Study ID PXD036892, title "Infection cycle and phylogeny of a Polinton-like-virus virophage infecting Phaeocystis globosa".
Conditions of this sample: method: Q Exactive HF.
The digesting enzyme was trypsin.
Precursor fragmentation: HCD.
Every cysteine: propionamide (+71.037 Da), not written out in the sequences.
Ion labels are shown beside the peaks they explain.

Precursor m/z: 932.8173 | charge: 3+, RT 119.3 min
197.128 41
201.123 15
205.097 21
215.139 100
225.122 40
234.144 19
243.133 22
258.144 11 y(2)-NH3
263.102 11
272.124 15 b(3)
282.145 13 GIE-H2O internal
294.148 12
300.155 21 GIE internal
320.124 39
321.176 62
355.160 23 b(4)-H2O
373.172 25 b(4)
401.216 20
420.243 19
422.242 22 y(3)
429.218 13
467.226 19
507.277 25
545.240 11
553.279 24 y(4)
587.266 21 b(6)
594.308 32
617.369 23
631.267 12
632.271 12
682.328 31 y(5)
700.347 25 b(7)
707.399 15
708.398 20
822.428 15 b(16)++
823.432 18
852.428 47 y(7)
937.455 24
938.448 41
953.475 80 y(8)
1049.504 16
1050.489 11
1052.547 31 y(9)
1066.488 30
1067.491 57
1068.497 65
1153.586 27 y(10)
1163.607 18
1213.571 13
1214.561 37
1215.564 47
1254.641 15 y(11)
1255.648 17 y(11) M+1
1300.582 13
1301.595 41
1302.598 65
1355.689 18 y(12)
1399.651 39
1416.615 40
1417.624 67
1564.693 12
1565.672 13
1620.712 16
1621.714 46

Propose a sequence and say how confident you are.
  VGDTVDIVGLKDTQTTTVTGIEMFQK - 99%

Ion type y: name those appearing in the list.
y3, y4, y5, y7, y8, y9, y10, y11 and y12.